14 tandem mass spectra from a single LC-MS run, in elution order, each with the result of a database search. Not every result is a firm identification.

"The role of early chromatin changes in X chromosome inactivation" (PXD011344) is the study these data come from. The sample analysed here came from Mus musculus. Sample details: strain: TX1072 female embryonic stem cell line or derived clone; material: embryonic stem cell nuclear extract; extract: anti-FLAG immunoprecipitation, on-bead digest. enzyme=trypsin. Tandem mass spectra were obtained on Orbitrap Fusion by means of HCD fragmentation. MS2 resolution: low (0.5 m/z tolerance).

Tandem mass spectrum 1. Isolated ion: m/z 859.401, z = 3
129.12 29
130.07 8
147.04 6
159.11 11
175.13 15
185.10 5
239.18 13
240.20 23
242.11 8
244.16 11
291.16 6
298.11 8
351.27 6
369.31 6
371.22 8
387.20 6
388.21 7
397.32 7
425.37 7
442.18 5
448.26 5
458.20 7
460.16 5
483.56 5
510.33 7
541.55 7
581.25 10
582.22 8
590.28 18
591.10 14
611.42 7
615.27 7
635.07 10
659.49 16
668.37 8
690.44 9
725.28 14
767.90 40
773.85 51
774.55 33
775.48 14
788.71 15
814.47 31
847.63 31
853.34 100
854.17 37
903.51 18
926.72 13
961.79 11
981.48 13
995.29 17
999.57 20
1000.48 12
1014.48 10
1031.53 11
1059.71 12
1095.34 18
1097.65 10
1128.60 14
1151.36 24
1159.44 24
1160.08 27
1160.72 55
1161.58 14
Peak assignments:
| m/z | ion |
|---|---|
| 175.13 | y1 |
| 425.37 | y3 |
| 659.49 | y5 |
| 774.55 | y6 |
| 903.51 | y7 |
| 1031.53 | y8 |
| 1160.72 | y9 |
| 926.72 | y14++ |
| 995.29 | y15++ |
| 1059.71 | y16++ |
| 1095.34 | y17++ |
| 1159.44 | y18++ |
| 773.85 | y18+++ |
| 387.20 | b3 |
| 458.20 | b4 |
| 999.57 | b8 |
| 1014.48 | y8-NH3 |
| 240.20 | b2-H2O |
| 369.31 | b3-H2O |
| 981.48 | b8-H2O |
| 635.07 | b10-H2O++ |
| 159.11 | immonium W |
| 775.48 | y6 isotope |
| 1000.48 | b8 isotope |
| 1161.58 | y9 isotope |
Proposed peptide: EKEAEHFKTWEEQEDSFHLR isolated at M+1 (near certain, 99%)

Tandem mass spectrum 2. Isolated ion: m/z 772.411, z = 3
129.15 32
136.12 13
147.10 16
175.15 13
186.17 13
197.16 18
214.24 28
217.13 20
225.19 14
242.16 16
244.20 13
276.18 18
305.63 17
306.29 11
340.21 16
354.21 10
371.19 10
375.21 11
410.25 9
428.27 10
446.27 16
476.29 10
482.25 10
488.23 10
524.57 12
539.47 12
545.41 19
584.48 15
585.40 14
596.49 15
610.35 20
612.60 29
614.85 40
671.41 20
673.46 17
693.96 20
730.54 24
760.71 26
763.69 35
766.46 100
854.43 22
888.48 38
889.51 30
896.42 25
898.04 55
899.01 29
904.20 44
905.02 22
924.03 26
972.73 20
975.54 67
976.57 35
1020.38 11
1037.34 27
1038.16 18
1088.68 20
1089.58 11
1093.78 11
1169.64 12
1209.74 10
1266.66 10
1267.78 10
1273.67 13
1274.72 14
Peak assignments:
| m/z | ion |
|---|---|
| 147.10 | y1 |
| 276.18 | y2 |
| 375.21 | y3 |
| 446.27 | y4 |
| 545.41 | y5 |
| 673.46 | y6 |
| 888.48 | y8 |
| 975.54 | y9 |
| 1088.68 | y10 |
| 1273.67 | y12 |
| 972.73 | y18++ |
| 1037.34 | y19++ |
| 1093.78 | y20++ |
| 242.16 | b2 |
| 371.19 | b3 |
| 1020.38 | b19++ |
| 129.15 | y1-H2O |
| 428.27 | y4-H2O |
| 225.19 | b2-NH3 |
| 354.21 | b3-NH3 |
| 482.25 | b4-H2O |
| 896.42 | b8-NH3 |
| 214.24 | a2 |
| 766.46 | p-H2O+++ |
| 976.57 | y9 isotope |
| 1089.58 | y10 isotope |
Proposed peptide: QLEETKALQGQISSQQVAVEK isolated at M+1 (toss-up, 60%) / QLEETKALQGQ[+0.9840]ISSQQVAVEK (long shot, 10%) / QLEETKALQ[+0.9840]GQISSQQVAVEK (long shot, 10%)

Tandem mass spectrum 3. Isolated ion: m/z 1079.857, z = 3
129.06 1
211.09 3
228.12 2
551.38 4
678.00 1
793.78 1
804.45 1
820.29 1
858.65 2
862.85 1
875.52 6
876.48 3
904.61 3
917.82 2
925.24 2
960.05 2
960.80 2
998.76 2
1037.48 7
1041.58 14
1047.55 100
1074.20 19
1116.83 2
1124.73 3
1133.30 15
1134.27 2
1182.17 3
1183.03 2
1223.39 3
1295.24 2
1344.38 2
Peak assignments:
| m/z | ion |
|---|---|
| 875.52 | y8 |
| 1344.38 | y25++ |
| 228.12 | b2 |
| 551.38 | b5 |
| 804.45 | b7 |
| 960.05 | b18++ |
| 1295.24 | y25-H3PO4++ |
| 211.09 | b2-NH3 |
| 1133.30 | b22-H3PO4++ |
| 1047.55 | p-H3PO4+++ |
| 1074.20 | p-H2O+++ |
| 876.48 | y8 isotope |
Proposed peptide: ARPPEPRPPSTPAPPVRDSCSS[+79.9663]PPSLNYGK (likely, 65%) / ARPPEPRPPSTPAPPVRDSCS[+79.9663]SPPSLNYGK (long shot, 10%) / ARPPEPRPPSTPAPPVRDS[+79.9663]CSSPPSLNYGK (long shot, 10%)

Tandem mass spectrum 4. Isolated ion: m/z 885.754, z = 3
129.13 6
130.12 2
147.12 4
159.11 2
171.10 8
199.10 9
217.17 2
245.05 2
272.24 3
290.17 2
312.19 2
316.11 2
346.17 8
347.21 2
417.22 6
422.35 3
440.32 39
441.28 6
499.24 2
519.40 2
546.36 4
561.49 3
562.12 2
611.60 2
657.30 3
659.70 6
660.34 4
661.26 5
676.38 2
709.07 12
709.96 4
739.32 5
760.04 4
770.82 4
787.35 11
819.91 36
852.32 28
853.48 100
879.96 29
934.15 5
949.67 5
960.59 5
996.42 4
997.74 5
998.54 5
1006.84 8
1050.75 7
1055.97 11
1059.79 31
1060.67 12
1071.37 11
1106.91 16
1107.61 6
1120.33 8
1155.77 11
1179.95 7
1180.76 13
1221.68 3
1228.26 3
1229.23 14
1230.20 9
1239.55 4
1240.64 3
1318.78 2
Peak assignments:
| m/z | ion |
|---|---|
| 147.12 | y1 |
| 440.32 | y4 |
| 709.07 | y12++ |
| 934.15 | y16++ |
| 1055.97 | y18++ |
| 1120.33 | y19++ |
| 1155.77 | y20++ |
| 1229.23 | y21++ |
| 819.91 | y21+++ |
| 852.32 | y22+++ |
| 199.10 | b2 |
| 346.17 | b3 |
| 417.22 | b4 |
| 546.36 | b5 |
| 661.26 | b6 |
| 1239.55 | b11 |
| 129.13 | y1-H2O |
| 422.35 | y4-H2O |
| 312.19 | y6-H3PO4++ |
| 760.04 | y14-H3PO4++ |
| 1006.84 | y18-H3PO4++ |
| 1071.37 | y19-H3PO4++ |
| 1106.91 | y20-H3PO4++ |
| 787.35 | y21-H3PO4+++ |
| 1059.79 | b19-H3PO4++ |
| 171.10 | a2 |
| 853.48 | p-H3PO4+++ |
| 879.96 | p-H2O+++ |
| 441.28 | y4 isotope |
| 1240.64 | b11 isotope |
Proposed peptide: TPFAEDQLHTVPERSPENS[+79.9663]PPVK (very likely, 85%) / TPFAEDQLHTVPERS[+79.9663]PENSPPVK (long shot, 15%)

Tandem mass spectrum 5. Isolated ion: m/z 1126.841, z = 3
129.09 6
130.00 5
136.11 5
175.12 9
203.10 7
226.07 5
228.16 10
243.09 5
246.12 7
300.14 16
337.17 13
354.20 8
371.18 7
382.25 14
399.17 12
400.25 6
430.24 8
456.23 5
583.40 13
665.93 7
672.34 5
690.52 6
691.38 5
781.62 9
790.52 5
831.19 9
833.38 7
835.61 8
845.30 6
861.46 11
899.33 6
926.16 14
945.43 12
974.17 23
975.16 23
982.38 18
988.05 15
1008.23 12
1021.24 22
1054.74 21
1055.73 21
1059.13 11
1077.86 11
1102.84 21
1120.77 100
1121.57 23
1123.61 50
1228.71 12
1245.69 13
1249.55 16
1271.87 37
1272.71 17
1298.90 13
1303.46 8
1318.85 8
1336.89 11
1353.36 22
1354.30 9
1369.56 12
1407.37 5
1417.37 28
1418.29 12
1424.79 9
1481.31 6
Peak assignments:
| m/z | ion |
|---|---|
| 175.12 | y1 |
| 246.12 | y2 |
| 583.40 | y9++ |
| 690.52 | y11++ |
| 861.46 | y15++ |
| 926.16 | y16++ |
| 1055.73 | y18++ |
| 1271.87 | y22++ |
| 1353.36 | y23++ |
| 1417.37 | y25++ |
| 945.43 | y25+++ |
| 1481.31 | y26++ |
| 988.05 | y26+++ |
| 1054.74 | y28+++ |
| 337.17 | b7++ |
| 228.16 | y2-H2O |
| 899.33 | y7-H2O |
| 300.14 | b3-H2O |
| 399.17 | b4-H2O |
| 1120.77 | p-H2O+++ |
| 136.11 | immonium Y |
Proposed peptide: ESTVQGAYSSEEMKEGGIDVDTFQEREEAR isolated at M+1 (very likely, 85%)

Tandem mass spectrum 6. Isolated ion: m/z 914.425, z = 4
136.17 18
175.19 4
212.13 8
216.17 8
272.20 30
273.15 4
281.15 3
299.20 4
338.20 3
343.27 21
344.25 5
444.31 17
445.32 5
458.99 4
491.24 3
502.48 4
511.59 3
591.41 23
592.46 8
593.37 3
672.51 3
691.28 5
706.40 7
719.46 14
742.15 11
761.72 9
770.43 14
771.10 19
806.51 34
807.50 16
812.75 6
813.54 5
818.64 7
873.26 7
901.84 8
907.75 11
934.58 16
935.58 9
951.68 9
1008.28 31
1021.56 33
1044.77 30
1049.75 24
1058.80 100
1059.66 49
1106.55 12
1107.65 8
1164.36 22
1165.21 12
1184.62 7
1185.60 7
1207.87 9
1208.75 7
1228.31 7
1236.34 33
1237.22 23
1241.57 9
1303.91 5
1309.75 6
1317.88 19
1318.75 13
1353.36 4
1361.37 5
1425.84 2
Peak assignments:
| m/z | ion |
|---|---|
| 175.19 | y1 |
| 272.20 | y2 |
| 343.27 | y3 |
| 444.31 | y4 |
| 591.41 | y5 |
| 719.46 | y6 |
| 806.51 | y7 |
| 934.58 | y8 |
| 1021.56 | y9 |
| 1184.62 | y10 |
| 1241.57 | y11 |
| 1106.55 | b11 |
| 742.15 | b14++ |
| 1008.28 | b19++ |
| 1058.80 | b20++ |
| 1164.36 | b22++ |
| 1207.87 | b23++ |
| 1236.34 | b24++ |
| 1317.88 | b25++ |
| 1361.37 | b26++ |
| 1049.75 | b20-H2O++ |
| 907.75 | b17++ or b26+++ |
| 136.17 | immonium Y |
| 445.32 | y4 isotope |
| 592.46 | y5 isotope |
| 807.50 | y7 isotope |
| 935.58 | y8 isotope |
| 1107.65 | b11 isotope |
Proposed peptide: GPANGFR[+14.0157]GGYDGYRPSFSNTPNSGYSQSQFTAPR (likely, 65%) / GPANGFRGGYDGYR[+14.0157]PSFSNTPNSGYSQSQFTAPR (long shot, 5%)

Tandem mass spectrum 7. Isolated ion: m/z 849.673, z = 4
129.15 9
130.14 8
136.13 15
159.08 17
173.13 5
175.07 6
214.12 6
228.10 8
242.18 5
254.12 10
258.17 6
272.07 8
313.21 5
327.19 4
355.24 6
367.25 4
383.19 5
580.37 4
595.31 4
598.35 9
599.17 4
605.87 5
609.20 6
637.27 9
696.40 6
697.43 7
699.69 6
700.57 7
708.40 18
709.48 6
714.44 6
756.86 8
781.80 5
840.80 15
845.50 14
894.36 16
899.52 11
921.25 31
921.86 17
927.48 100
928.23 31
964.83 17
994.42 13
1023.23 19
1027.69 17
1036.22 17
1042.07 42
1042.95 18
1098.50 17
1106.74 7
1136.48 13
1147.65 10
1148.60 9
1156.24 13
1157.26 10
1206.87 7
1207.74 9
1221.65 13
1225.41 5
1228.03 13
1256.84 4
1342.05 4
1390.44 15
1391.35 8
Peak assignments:
| m/z | ion |
|---|---|
| 637.27 | y6 |
| 708.40 | y7 |
| 894.36 | y9 |
| 1225.41 | y12 |
| 700.57 | y14++ |
| 1256.84 | y24++ |
| 1390.44 | y27++ |
| 927.48 | y27+++ |
| 964.83 | y28+++ |
| 159.08 | b2 |
| 272.07 | b3 |
| 129.15 | y1-H2O |
| 228.10 | y2-H2O |
| 921.25 | y27-H2O+++ |
| 254.12 | b3-H2O |
| 598.35 | b7-H2O |
| 1023.23 | y10 or y30+++ |
| 1042.07 | b21++ or y31+++ |
| 599.17 | b7-H2O isotope |
| 709.48 | y7 isotope |
Proposed peptide: ASLGSSLPGLVNQTDKEKGISSDSESVASCNSVK isolated at M+1 (very likely, 85%)

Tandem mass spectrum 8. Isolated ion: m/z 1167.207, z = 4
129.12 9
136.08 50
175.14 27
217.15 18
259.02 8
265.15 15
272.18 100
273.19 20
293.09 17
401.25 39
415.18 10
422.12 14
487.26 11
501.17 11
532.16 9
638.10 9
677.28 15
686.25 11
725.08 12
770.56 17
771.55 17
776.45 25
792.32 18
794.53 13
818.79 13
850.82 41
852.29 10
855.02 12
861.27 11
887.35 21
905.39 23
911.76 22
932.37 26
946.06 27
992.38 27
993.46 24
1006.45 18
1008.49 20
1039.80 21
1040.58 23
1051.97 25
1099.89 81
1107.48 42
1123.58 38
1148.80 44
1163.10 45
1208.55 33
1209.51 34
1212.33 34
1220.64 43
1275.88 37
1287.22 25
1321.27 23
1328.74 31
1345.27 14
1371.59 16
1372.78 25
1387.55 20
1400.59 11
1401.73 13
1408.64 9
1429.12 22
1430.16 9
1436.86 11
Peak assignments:
| m/z | ion |
|---|---|
| 175.14 | y1 |
| 272.18 | y2 |
| 401.25 | y3 |
| 532.16 | y4 |
| 776.45 | y6 |
| 905.39 | y7 |
| 992.38 | y8 |
| 1107.48 | y9 |
| 1208.55 | y10 |
| 1371.59 | y11 |
| 501.17 | b4 |
| 911.76 | b15++ |
| 1220.64 | b21++ |
| 1328.74 | b23++ |
| 1436.86 | b25++ |
| 887.35 | y7-H2O |
| 136.08 | immonium Y |
Proposed peptide: KNEEMEVM[+15.9949]EVEDEGRSGEESESESEYEEYTDSEDEMEPR isolated at M+2 (toss-up, 50%) / KNEEM[+15.9949]EVMEVEDEGRSGEESESESEYEEYTDSEDEMEPR isolated at M+2 (long shot, 25%) / KN[+0.9840]EEM[+15.9949]EVMEVEDEGRSGEESESESEYEEYTDSEDEMEPR isolated at M+1 (long shot, 10%)

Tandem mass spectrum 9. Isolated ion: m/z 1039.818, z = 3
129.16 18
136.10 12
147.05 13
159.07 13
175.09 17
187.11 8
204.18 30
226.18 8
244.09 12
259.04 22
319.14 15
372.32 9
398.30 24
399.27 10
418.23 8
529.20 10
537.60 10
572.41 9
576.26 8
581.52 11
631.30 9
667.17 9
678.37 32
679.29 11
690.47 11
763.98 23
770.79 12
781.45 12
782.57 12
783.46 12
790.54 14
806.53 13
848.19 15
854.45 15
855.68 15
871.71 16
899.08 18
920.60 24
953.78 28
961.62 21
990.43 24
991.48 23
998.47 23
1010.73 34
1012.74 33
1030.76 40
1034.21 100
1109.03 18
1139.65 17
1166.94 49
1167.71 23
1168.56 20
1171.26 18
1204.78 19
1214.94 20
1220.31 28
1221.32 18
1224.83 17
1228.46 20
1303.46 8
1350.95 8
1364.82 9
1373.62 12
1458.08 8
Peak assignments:
| m/z | ion |
|---|---|
| 147.05 | y1 |
| 204.18 | y2 |
| 319.14 | y3 |
| 418.23 | y4 |
| 678.37 | y6 |
| 806.53 | y7 |
| 763.98 | y13++ |
| 1171.26 | y20++ |
| 1228.46 | y21++ |
| 1373.62 | y23++ |
| 259.04 | b2 |
| 372.32 | b3 |
| 1350.95 | b22++ |
| 1458.08 | b24++ |
| 129.16 | y1-H2O |
| 187.11 | y2-NH3 |
| 1364.82 | y23-H2O++ |
| 581.52 | y10++ or y5 |
| 920.60 | b15-H2O++ or y8-NH3 |
| 1034.21 | p-H2O+++ |
| 136.10 | immonium Y |
| 679.29 | y6 isotope |
Proposed peptide: EELYQNLTREQ[+0.9840]ADYCVSHMKPYVDGK (toss-up, 45%) / EELYQN[+0.9840]LTREQADYCVSHMKPYVDGK (long shot, 10%) / EELYQNLTR[+0.9840]EQADYCVSHMKPYVDGK (long shot, 10%) / EELYQ[+0.9840]NLTREQADYCVSHMKPYVDGK (long shot, 5%)

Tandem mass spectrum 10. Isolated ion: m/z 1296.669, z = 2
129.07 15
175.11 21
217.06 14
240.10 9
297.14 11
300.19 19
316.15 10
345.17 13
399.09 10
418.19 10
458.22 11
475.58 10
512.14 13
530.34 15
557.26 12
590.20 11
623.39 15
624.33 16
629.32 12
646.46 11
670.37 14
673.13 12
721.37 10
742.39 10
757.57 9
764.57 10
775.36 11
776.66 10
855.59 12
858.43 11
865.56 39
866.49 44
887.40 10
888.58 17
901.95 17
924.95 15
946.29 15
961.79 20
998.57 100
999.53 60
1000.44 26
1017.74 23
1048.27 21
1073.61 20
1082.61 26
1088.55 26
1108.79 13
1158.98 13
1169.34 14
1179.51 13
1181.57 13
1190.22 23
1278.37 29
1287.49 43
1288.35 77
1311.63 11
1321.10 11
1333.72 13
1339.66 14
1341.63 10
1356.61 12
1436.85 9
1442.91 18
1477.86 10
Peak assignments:
| m/z | ion |
|---|---|
| 646.46 | y5 |
| 775.36 | y6 |
| 888.58 | y7 |
| 1017.74 | y8 |
| 1088.55 | y9 |
| 1477.86 | y12 |
| 961.79 | y16++ |
| 1190.22 | y20++ |
| 300.19 | b3 |
| 557.26 | b5 |
| 670.37 | b6 |
| 757.57 | b7 |
| 1356.61 | b12 |
| 1108.79 | b19++ |
| 129.07 | y1-H2O |
| 629.32 | y5-NH3 |
| 1339.66 | b12-NH3 |
| 1287.49 | p-H2O++ |
Proposed peptide: VLSEQLSQQTELFAEIERNQTK isolated at M+1 (near certain, 98%)

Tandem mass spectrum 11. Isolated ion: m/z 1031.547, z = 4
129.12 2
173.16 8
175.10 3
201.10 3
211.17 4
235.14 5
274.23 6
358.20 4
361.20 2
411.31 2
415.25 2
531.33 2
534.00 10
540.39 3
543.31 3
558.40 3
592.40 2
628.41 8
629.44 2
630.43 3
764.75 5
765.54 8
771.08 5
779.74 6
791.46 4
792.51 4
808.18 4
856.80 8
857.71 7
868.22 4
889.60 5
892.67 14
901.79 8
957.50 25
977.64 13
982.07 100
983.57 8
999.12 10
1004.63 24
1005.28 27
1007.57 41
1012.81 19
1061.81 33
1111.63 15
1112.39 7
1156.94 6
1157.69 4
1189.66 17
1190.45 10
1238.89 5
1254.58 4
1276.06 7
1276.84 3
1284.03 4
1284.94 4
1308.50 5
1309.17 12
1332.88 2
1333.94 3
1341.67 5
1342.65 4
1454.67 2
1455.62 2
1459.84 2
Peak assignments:
| m/z | ion |
|---|---|
| 175.10 | y1 |
| 274.23 | y2 |
| 534.00 | y9++ |
| 977.64 | y17++ |
| 1061.81 | y19++ |
| 1332.88 | y24++ |
| 1111.63 | y31+++ |
| 1189.66 | y33+++ |
| 201.10 | b2 |
| 411.31 | b4 |
| 558.40 | b5 |
| 792.51 | b7 |
| 889.60 | b8 |
| 630.43 | b12++ |
| 1459.84 | b14 |
| 1254.58 | b24++ |
| 1333.94 | y12-H3PO4 |
| 1012.81 | y19-H3PO4++ |
| 540.39 | b5-H2O |
| 173.16 | a2 |
| 856.80 | y23+++ or y15++ |
Proposed peptide: TVPLFPHPSVPSLSPTESKPALQPSPPTS[+79.9663]PVRTPLEVR (likely, 75%) / TVPLFPHPSVPSLSPTESKPALQPSPPTSPVRT[+79.9663]PLEVR (long shot, 10%) / TVPLFPHPSVPSLSPTESKPALQPSPPT[+79.9663]SPVRTPLEVR (long shot, 5%) / TVPLFPHPSVPSLSPTESKPALQPS[+79.9663]PPTSPVRTPLEVR (long shot, 5%)

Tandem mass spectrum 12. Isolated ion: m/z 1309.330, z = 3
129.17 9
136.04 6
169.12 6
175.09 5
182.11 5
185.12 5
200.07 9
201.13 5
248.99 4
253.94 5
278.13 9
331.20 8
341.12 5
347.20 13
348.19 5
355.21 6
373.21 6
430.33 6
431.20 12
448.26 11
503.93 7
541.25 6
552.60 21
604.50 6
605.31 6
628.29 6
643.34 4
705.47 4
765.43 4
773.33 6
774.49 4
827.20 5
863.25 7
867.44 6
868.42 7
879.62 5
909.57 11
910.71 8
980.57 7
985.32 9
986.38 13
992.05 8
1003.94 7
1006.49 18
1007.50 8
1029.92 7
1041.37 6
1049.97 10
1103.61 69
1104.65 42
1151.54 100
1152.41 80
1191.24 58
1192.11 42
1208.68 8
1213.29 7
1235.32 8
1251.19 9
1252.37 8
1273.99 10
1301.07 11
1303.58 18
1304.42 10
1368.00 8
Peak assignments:
| m/z | ion |
|---|---|
| 331.20 | y3 |
| 541.25 | y5 |
| 628.29 | y6 |
| 909.57 | y9 |
| 1006.49 | y10 |
| 503.93 | y10++ |
| 1103.61 | y11 |
| 552.60 | y11++ |
| 985.32 | y21++ |
| 1049.97 | y22++ |
| 200.07 | b2 |
| 347.20 | b3 |
| 448.26 | b4 |
| 129.17 | y1-H2O |
| 879.62 | y19-H2O++ |
| 182.11 | b2-H2O |
| 431.20 | b4-NH3 |
| 1151.54 | b21-H2O++ |
| 910.71 | y9 isotope |
| 1007.50 | y10 isotope |
| 1104.65 | y11 isotope |
Proposed peptide: QAFTPSSTMMEVFLQEKPPAVATSTAAPPPPSSPLPSK isolated at M+1 (likely, 80%)

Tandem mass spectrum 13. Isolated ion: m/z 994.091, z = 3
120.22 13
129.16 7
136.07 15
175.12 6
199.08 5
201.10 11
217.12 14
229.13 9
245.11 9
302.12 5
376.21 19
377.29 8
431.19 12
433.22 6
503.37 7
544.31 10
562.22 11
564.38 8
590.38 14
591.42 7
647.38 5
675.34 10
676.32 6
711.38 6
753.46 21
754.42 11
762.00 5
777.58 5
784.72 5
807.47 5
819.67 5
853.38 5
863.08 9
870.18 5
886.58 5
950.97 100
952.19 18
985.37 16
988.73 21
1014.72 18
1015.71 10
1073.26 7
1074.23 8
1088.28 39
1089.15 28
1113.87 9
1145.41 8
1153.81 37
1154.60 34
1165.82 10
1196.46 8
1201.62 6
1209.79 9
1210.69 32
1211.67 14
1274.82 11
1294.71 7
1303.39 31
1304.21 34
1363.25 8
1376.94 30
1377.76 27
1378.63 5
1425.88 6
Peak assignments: no ion series assigned
Proposed peptide: unknown

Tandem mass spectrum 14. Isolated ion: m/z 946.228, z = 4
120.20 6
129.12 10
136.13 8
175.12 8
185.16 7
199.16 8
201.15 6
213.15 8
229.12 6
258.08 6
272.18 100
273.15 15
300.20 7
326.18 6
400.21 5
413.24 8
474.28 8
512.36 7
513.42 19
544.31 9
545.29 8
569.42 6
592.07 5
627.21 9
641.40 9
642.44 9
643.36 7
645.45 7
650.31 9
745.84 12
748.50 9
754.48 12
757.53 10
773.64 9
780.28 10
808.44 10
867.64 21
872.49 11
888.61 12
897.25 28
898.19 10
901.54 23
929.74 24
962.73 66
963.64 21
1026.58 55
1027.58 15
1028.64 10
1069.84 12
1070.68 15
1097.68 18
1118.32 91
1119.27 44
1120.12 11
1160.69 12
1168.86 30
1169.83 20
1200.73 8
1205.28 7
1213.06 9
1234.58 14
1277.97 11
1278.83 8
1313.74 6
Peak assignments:
| m/z | ion |
|---|---|
| 175.12 | y1 |
| 272.18 | y2 |
| 757.53 | y6 |
| 962.73 | y15++ |
| 1069.84 | y17++ |
| 1118.32 | y18++ |
| 745.84 | y18+++ |
| 1168.86 | y19++ |
| 1234.58 | y20++ |
| 1277.97 | y21++ |
| 641.40 | b6 |
| 754.48 | b7 |
| 901.54 | b8 |
| 1313.74 | b12 |
| 1070.68 | b19++ |
| 773.64 | b14++ or y19-H2O+++ |
| 872.49 | y7 or b16++ |
| 120.20 | immonium F |
Proposed peptide: IKDNAVLFPDISMTPTIPWSPNRQWDEQLDPR isolated at M+2 (likely, 65%) / IKDNAVLFPDISMTPTIPWSPN[+0.9840]RQWDEQLDPR isolated at M+1 (long shot, 15%) / IKDNAVLFPDISMTPTIPWSPNRQ[+0.9840]WDEQLDPR isolated at M+1 (long shot, 5%)